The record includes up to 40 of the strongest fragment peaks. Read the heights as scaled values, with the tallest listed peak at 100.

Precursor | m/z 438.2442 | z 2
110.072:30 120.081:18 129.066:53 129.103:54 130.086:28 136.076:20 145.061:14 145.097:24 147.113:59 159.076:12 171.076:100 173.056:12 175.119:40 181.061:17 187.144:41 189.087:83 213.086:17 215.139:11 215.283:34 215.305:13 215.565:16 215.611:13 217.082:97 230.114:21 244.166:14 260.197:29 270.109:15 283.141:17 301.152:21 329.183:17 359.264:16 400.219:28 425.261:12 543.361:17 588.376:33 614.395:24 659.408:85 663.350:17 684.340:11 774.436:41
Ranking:
1. TDATQVLK | 0.99
PTMs: none; Monoisotopic mass: 874.4760 Da; Precursor error: -2.5 ppm; Explained intensity: 54%; Bond coverage: 7 of 7; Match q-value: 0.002; Observed mass: 874.474 Da; Peptide ends: one end was not made by the enzyme; Stretches of unproven order: none
Fragment annotation: {"217.08": "b2", "659.41": "y6", "189.09": "a2", "147.11": "y1", "129.10": "y1-H2O", "774.44": "y7", "588.38": "y5", "260.20": "y2", "130.09": "y1-NH3", "400.22": "ATQV internal", "301.15": "ATQ internal", "230.11": "TQ internal", "283.14": "ATQ-H2O internal", "329.18": "TQV internal", "359.26": "y3", "270.11": "b3-H2O", "244.17": "y4 2+"}

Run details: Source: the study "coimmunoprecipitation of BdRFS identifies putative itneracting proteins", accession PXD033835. This one is from Brachypodium distachyon. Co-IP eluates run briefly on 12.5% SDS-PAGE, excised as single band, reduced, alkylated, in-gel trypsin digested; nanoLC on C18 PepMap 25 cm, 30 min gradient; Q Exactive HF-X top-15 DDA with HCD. Conditions of this sample: material: leaf; health: healthy; extract: co-immunoprecipitation eluate, in-gel trypsin digest. Proteins were cut into peptides with trypsin. These are deconvoluted peaks, so an ion of higher charge, the precursor included, can appear at its 1+ m/z.